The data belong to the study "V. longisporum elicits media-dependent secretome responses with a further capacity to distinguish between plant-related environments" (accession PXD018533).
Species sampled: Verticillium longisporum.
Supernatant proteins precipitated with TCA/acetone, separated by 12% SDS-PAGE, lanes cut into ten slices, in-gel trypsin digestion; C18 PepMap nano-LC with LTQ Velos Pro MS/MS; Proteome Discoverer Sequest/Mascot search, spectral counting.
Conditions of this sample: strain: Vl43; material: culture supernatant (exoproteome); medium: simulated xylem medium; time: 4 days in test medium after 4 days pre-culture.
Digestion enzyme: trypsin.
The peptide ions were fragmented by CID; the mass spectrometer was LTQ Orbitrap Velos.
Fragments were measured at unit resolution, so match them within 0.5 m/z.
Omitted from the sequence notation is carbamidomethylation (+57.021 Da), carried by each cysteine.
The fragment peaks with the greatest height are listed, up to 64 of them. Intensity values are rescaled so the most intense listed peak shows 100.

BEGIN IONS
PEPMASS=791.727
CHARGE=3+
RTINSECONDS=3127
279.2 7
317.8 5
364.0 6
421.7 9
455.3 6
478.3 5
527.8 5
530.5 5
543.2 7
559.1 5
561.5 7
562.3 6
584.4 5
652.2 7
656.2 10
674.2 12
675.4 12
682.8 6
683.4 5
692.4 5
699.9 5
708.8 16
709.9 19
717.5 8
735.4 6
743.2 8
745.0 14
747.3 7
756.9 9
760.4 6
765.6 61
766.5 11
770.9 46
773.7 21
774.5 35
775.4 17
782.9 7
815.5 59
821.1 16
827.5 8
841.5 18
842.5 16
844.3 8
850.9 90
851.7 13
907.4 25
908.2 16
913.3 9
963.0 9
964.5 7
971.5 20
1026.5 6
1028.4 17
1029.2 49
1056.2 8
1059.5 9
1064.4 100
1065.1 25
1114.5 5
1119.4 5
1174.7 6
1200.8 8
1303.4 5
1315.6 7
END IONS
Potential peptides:
  M[+15.9949]VADQIAVLNQDFAPHDVAFR (confidence 55%)
  MVSDQIAVLNQDFAPHDVAFR (confidence 45%)
The evidence is split between these peptides.
Precursor neutral mass: 2372.159 Da
Fragment matches (top candidate): 530.5 is y9^2, 543.2 is b5-18, 656.2 is b6-18, 674.2 is b6, 708.8 is y12^2, 709.9 is y19^3, 765.6 is y13^2, 815.5 is b15^2, 827.5 is b8-17, 841.5 is y7, 844.3 is b8, 850.9 is y15^2, 907.4 is y16^2, 1026.5 is b19^2, 1028.4 is y18^2, 1059.5 is y9, 1064.4 is y19^2, 1174.7 is y10